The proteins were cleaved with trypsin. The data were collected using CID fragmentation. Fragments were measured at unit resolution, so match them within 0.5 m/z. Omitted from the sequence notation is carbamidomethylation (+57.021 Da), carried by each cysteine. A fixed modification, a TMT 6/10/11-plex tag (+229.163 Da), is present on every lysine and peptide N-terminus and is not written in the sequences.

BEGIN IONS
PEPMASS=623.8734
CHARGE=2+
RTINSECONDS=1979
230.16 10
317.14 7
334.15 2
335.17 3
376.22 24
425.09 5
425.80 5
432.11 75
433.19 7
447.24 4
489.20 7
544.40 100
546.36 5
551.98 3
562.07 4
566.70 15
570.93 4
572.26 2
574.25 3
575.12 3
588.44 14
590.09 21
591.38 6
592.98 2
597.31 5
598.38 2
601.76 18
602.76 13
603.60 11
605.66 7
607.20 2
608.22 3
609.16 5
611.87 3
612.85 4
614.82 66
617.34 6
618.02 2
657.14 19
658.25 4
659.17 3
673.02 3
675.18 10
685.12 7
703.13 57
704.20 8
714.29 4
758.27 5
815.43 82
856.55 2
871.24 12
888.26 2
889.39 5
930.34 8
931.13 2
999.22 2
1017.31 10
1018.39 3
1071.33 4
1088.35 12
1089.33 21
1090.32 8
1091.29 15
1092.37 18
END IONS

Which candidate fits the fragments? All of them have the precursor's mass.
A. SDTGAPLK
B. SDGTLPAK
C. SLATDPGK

SDGTLPAK, option B.

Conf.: secure
Ions assigned:
- 376.22: y1
- 447.24: y2
- 544.40: y3
- 657.14: y4
- 758.27: y5
- 815.43: y6
- 930.34: y7
- 317.14: b1
- 432.11: b2
- 489.20: b3
- 590.09: b4
- 703.13: b5
- 871.24: b7
- 685.12: b5-H2O
- 675.18: a5
- 614.82: parent-H2O++
- 433.19: b2 M+1
- 658.25: y4 M+1
- 704.20: b5 M+1